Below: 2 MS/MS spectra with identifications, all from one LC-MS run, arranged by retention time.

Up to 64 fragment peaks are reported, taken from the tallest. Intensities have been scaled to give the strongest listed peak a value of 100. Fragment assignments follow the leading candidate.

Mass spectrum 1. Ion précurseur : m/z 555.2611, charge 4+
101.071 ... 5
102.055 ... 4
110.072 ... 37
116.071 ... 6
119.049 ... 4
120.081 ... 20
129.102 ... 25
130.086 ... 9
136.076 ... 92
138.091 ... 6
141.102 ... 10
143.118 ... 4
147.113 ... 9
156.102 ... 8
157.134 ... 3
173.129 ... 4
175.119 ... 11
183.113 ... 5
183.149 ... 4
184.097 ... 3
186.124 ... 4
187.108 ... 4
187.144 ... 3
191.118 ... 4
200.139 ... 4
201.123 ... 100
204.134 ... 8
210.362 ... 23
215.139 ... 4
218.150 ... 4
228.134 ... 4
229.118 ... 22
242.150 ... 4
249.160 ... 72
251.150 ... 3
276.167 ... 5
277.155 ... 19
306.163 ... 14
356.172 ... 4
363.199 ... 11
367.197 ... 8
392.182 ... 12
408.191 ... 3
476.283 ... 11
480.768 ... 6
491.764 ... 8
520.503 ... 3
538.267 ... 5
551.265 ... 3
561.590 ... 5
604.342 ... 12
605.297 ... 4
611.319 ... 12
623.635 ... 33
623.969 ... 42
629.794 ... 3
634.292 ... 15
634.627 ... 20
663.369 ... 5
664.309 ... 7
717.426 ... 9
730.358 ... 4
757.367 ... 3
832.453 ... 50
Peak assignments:
147.113,y1 +K
204.134,y2 +G
367.197,y3 +Y
611.319,y5 +PF
306.163,y5^2
480.768,y8^2 +HLV
229.118,b2 +DI
129.102,y1-H2O
130.086,y1-NH3
186.124,y2-H2O
187.108,y2-NH3
201.123,a2
356.172,AFH internal
408.191,PFY internal
102.055,E immonium
110.072,H immonium
120.081,F immonium
136.076,Y immonium
Peptide call: DIAFHSM[+15.9949]C[+71.0371]EHHLVPFYGK
Match probability: 90%

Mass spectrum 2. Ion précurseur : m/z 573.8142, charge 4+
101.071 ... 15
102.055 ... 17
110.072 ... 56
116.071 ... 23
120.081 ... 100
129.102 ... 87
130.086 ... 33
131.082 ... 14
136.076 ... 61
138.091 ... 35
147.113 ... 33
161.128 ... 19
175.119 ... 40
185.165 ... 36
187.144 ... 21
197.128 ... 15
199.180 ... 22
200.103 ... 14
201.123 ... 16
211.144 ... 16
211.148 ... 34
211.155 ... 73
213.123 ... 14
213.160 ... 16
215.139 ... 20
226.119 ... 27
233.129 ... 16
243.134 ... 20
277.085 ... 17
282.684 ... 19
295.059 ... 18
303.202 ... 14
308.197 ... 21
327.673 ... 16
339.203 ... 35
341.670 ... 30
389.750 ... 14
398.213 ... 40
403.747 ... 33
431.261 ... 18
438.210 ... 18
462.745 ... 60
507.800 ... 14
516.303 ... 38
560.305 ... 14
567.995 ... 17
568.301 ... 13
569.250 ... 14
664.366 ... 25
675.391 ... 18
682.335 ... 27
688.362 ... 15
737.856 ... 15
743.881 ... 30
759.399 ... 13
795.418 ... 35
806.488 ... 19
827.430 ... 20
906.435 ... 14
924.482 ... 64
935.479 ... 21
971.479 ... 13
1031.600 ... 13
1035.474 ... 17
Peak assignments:
147.113,y1 +K
303.202,y3 +GV
431.261,y4 +Q
560.305,y5 +E
688.362,y6 +Q
759.399,y7 +A
906.435,y8 +M(+15.99)
1035.474,y9 +E
743.881,y13^2
806.488,b7
403.747,b7^2
1031.600,b9 +PQ
516.303,b9^2
129.102,y1-H2O
130.086,y1-NH3
971.479,y9-CH4SO
675.391,b6-H2O
339.203,LPQ internal
101.071,Q immonium
102.055,E immonium
110.072,H immonium
Peptide call: KHNVLTLPQLIEM(+15.99)AQEQGVK
Match probability: 99%

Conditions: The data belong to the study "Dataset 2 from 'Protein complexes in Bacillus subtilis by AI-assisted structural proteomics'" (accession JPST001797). The sample derives from Bacillus subtilis subsp. subtilis str. 168. Whole-cell crosslinking mass spectrometry maps protein-protein interactions in Bacillus subtilis. Cells were crosslinked in suspension with the cleavable crosslinker DSSO, lysed, and this dataset covers the cell debris (insoluble) proteome, digested, enriched and fractionated by strong cation exchange and peptide size exclusion chromatography. Interactions were used to validate AlphaFold-Multimer structural models. In-cell DSSO crosslinking, lysis, insoluble debris fraction, tryptic digestion, SCX enrichment/fractionation then peptide SEC; LC-MS/MS on Q Exactive HF with Ultimate 3000 UHPLC. Conditions of this sample: strain: 168; material: cell debris (insoluble fraction); treatment: in-cell crosslinking with DSSO; fraction: SCX 17-21. Peptides were generated by digestion with trypsin. Data acquired on Q Exactive HF.